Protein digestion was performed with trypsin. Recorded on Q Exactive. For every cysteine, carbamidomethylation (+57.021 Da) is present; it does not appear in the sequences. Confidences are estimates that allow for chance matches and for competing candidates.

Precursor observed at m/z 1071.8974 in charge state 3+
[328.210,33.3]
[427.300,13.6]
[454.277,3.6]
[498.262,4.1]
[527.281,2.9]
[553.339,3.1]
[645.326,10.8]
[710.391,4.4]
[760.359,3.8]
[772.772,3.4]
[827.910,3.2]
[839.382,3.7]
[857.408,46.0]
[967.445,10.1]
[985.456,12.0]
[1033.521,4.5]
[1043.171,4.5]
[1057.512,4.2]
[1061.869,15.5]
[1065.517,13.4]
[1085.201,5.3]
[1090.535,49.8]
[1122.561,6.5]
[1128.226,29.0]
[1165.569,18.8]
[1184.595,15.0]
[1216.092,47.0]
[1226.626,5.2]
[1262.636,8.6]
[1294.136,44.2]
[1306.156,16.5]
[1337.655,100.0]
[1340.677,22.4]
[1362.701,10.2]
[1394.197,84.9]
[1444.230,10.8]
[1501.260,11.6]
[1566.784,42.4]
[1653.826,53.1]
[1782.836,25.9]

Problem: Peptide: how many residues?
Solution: 29 residues.

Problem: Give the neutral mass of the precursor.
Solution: Result 3212.670 Da; calc: (m/z − 1.00728) × 3.

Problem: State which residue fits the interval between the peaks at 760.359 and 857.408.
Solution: The separation is 97.049, consistent with proline (P) at residue mass 97.053.

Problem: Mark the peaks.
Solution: 1337.655 y(24)++, 1394.197 y(25)++, 1653.826 y(14), 1216.092 y(21)++, 857.408 y(7), 1294.136 y(23)++, 1566.784 y(13), 1782.836 y(15), 1340.677 y(11), 1165.569 y(20)++, 427.300 b(4), 1065.517 y(18)++, 985.456 y(8), 645.326 y(5), 967.445 y(8)-H2O, 1226.626 y(10), 710.391 internal PENKIQ, 498.262 y(4), 760.359 y(6), 839.382 y(7)-H2O

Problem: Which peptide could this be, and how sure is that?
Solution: TLLVLSGVTSISM(ox)LESPENKIQPDFYTSK (prob. 0.99)

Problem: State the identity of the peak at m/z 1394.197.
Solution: The peak at m/z 1394.197 is the ion y(25)++, which here means the last 25 residues (LSGVTSISMLESPENKIQPDFYTSK), charge 2+.

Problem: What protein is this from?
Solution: Phosphoglycolate phosphatase 1B, chloroplastic (PGLP1B, P0DKC4), residues 322 to 350 (not unique: other genes encoding it, 1).